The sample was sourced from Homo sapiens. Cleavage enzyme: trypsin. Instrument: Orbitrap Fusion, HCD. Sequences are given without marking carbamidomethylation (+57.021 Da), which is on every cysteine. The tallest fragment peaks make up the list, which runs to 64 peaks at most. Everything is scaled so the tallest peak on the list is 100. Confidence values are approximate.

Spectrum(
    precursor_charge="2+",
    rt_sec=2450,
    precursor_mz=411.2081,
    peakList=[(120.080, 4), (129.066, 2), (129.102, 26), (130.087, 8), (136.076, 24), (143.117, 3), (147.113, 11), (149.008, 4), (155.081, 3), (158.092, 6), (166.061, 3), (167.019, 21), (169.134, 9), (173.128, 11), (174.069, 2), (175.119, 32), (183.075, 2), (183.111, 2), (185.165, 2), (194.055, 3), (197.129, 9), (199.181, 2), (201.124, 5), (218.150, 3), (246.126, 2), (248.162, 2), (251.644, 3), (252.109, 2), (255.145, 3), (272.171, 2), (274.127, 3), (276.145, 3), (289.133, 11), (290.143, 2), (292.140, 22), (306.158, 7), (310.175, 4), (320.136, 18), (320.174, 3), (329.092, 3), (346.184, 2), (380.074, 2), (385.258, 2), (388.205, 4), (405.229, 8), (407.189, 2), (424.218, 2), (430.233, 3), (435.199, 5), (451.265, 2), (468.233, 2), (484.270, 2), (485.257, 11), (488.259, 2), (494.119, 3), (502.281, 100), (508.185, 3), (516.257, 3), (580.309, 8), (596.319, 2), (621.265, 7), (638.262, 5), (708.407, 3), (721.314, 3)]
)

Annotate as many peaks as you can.
175.119 = y1+ +R; 306.158 = y2+ +M; 405.229 = y3+ +V; 502.281 = y4+ +P; 251.644 = y4++; 320.174 = y5++ +H; 183.075 = b2+ +(-17.03)-QA; 320.136 = b3+ +H; 516.257 = b5+ +PV; 158.092 = y1-NH3+; 289.133 = y2-NH3+; 388.205 = y3-NH3+; 484.270 = y4-H2O+; 485.257 = y4-NH3+; 155.081 = a2+; 292.140 = a3+; 488.259 = a5+; 169.134 = int PV-CO; 197.129 = int PV

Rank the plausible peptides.
1. (-17.03)-QAHPVMR, almost certain, 99%